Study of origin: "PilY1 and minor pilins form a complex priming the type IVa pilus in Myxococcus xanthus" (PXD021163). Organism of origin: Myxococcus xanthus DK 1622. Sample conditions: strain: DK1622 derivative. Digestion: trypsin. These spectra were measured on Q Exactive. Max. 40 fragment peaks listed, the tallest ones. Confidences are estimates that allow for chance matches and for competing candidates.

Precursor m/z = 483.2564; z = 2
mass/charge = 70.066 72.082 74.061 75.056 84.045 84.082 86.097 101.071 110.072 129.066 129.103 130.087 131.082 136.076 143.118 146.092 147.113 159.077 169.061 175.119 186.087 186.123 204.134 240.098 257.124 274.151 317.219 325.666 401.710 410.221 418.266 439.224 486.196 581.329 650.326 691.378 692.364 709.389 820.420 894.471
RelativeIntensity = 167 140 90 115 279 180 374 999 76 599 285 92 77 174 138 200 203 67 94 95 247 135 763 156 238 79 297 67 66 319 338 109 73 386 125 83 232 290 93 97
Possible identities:
1) AGQQYTLGK (99%)
Calculated mass: 964.4978 Da
Precursor mass error: +0.5 ppm
Bond coverage: 8 of 8
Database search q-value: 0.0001
Protein match: Pyruvate dehydrogenase E1 component subunit alpha (pdhA, Q1D8Y8)
Protein positions: 43-51
Protein's organism: Myxococcus xanthus
Observed mass: 964.498 Da
Order not fixed by the main ion series: none
Annotated peaks: y1 147.113 | y2 204.134 | y3 317.219 | y4 418.266 | y5 581.329 | y6 709.389 | y8 894.471 | b2 129.066 | b3 257.124 | y1-H2O 129.103 | y1-NH3 130.087 | y2-H2O 186.123 | y6-H2O 691.378 | y6-NH3 692.364 | y7-NH3 820.420 | y7-H2O++ 410.221 | y8-NH3++ 439.224 | b3-NH3 240.098 | a2 101.071 | int GQ 186.087 | immonium T 74.061 | immonium Q-NH3 84.045 | immonium K-NH3 84.082 | immonium L/I 86.097 | immonium Y 136.076